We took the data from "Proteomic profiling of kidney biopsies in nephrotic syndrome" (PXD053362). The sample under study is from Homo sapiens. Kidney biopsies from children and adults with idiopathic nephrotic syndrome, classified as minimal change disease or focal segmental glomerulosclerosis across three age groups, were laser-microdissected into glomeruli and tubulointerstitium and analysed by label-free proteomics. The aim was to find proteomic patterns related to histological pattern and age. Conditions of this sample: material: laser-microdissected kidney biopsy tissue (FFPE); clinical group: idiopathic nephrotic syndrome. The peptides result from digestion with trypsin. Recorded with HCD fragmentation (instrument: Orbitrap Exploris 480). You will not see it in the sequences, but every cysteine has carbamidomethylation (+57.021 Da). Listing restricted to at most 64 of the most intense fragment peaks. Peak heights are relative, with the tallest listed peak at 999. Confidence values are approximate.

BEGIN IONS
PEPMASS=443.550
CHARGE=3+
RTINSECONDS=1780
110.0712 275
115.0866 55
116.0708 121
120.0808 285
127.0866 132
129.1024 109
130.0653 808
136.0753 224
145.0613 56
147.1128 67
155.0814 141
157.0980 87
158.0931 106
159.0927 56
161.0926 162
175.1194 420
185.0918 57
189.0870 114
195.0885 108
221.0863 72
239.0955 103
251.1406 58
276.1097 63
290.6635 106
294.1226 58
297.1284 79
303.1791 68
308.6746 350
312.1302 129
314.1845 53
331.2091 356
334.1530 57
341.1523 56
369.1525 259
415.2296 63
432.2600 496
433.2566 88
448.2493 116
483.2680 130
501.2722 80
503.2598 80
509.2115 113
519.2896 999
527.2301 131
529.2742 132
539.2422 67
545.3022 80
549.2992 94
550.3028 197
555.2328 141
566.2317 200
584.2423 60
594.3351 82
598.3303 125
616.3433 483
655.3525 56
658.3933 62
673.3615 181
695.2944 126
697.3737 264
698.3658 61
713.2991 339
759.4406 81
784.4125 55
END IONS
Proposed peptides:
  SSHGWTGPSTGVR [0.99]
Modifications: none
Formula: C56H85N19O19
Calculated monoisotopic mass: 1327.6269 Da
Backbone bonds with an ion: 9 of 12
Protein match: Filaggrin (FLG, P20930)
Precursor neutral mass: 1327.628 Da
Specificity: one end was not made by the enzyme
Order not shown by the fragments: S1-H3, G11-V12
Annotation: 175.12 [y1], 331.21 [y3], 432.26 [y4], 519.29 [y5], 616.34 [y6], 308.67 [y6(2+)], 673.36 [y7], 312.13 [b3], 369.15 [b4], 555.23 [b5], 713.30 [b7], 158.09 [y1-17], 314.18 [y3-17], 415.23 [y4-17], 251.14 [y5-18(2+)], 598.33 [y6-18], 655.35 [y7-18], 294.12 [b3-18], 695.29 [b7-18], 127.09 [int(GP-28)], 129.10 [int(GV-28)], 155.08 [int(GP)], 157.10 [int(GV)], 161.09 [int(ST-28)], 185.09 [int(PS)], 189.09 [int(ST)], 195.09 [int(HG)], 110.07 [imm H], 159.09 [imm W]